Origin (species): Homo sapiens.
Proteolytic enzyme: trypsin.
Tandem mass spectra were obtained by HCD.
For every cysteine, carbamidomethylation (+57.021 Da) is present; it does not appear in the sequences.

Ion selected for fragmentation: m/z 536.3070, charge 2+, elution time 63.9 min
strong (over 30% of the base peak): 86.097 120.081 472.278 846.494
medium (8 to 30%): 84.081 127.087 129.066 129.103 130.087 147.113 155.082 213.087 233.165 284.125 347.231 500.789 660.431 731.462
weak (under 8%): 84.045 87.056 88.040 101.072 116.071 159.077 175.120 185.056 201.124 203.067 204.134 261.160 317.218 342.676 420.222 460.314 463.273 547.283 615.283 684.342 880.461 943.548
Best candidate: AGPN(deam)ASIISLK
Posterior probability: 99%
Modifications: deamidation on N4
Elemental formula: C47H82N12O16
Theoretical neutral mass: 1070.5972 Da
Mass error: +2.1 ppm
Precursor neutral mass: 1070.599 Da
Annotation: y9++ (472.278), y8 (846.494), L/I immonium (86.097), y1 (147.113), y6 (660.431), int GP-CO (127.087), int PN(deam) (213.087), y1-H2O (129.103), y3 (347.231), K-NH3 immonium (84.081), y1-NH3 (130.087), y7 (731.462), y10++ (500.789), int PN(deam)A (284.125), b2 (129.066), int GP (155.082), y4 (460.314), int AS (159.077), y9-H2O++ (463.273), int SI (201.124), y9 (943.548), a2 (101.072)